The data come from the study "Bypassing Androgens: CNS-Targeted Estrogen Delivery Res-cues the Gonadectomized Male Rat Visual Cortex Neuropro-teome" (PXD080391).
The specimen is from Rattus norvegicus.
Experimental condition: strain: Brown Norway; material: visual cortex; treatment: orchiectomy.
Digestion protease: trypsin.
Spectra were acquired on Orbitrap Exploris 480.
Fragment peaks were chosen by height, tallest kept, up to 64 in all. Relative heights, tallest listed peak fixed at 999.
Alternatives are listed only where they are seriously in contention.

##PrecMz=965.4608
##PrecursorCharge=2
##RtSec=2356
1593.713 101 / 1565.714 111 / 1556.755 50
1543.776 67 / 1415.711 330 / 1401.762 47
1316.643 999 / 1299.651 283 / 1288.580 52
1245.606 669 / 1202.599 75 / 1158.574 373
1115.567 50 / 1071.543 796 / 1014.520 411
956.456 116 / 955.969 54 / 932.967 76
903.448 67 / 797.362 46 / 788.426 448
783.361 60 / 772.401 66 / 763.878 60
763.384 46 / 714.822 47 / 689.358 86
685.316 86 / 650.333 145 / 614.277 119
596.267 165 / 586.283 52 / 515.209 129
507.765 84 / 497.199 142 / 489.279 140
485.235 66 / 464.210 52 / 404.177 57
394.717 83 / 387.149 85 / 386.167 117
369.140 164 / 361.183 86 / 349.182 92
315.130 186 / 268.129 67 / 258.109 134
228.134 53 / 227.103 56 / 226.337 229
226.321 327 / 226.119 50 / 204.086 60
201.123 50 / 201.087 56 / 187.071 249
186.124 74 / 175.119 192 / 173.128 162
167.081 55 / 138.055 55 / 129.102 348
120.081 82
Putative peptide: EAGEQVASSPADVAEKADR (99%)
Modified residues: none | Chemical formula: C78H128N24O33 | Monoisotopic mass: 1928.9076 Da | Intensity explained: 63% | Bond coverage: 14 of 18 | From protein: 3-hydroxyisobutyrate dehydrogenase, mitochondrial (Hibadh, P29266) | Position in protein: 79-97 | Protein's organism: Rattus norvegicus | Order taken from the database: E1-A2, P10-A11, A14-E15, A17-D18
Assigned peaks: 175.119 is y1, 187.071 is internal GE, 201.087 is b2, 228.134 is internal QV, 258.109 is b3, 315.130 is internal GEQ, 361.183 is y3, 369.140 is b4-H2O, 386.167 is internal AGEQ, 387.149 is b4, 489.279 is y4, 497.199 is b5-H2O, 515.209 is b5, 586.283 is a6, 596.267 is b6-H2O, 614.277 is b6, 685.316 is b7, 689.358 is y6, 763.384 is y15-H2O++, 763.878 is y15-NH3++, 788.426 is y7, 903.448 is y8, 956.456 is p-H2O++, 1071.543 is y10, 1158.574 is y11, 1245.606 is y12, 1316.643 is y13, 1415.711 is y14, 1543.776 is y15